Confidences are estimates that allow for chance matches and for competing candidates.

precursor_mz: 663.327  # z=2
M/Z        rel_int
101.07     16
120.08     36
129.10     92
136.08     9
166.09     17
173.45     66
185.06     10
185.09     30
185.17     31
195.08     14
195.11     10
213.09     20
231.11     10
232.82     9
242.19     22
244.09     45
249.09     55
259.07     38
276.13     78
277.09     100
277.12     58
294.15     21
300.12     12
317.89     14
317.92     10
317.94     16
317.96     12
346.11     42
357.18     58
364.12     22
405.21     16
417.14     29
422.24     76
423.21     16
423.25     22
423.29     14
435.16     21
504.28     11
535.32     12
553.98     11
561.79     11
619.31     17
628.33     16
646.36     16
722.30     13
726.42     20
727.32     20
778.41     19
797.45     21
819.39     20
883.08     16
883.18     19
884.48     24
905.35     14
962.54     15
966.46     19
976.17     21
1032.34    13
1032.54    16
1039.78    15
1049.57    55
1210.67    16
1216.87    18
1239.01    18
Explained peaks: 166.09 (y_1), 294.15 (y_2), 422.24 (y_3), 535.32 (y_4), 778.41 (y_6), 962.54 (y_8), 1049.57 (y_9), 277.09 (b_2), 364.12 (b_3), 435.16 (b_4), 276.13 (y_2-H2O), 277.12 (y_2-NH3), 405.21 (y_3-NH3), 646.36 (y_5-NH3), 1032.54 (y_9-NH3), 213.09 (b_2-CH4SO), 259.07 (b_2-H2O), 300.12 (b_3-CH4SO), 346.11 (b_3-H2O), 417.14 (b_4-H2O), 727.32 (b_7-CH4SO), 249.09 (a_2), 242.19 (int. LK), 244.09 (int. DQ), 357.18 (int. LDQ), 101.07 (Imm-Q), 120.08 (Imm-F)
Likeliest peptide: M[Oxidation]ESALDQLKQF - 99%
Modified residues: oxidation on M1
Elemental formula: C57H92N14O20S
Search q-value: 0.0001
From protein: Transaldolase (TALDO1, P37837)
Measured neutral mass: 1324.639 Da
Stretches of unproven order: M1-E2, D6-Q7
Likely co-fragmented peptide: LVFFAEDVGSNK, charge 2, m/z 663.34; its peaks: 504.28 (y_5), 619.31 (y_6), 819.39 (y_8), 966.46 (y_9)

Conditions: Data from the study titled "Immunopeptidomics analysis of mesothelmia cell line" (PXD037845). The biological material was derived from Homo sapiens. Digestion: none; peptides measured without protease treatment. Recorded on Orbitrap Fusion.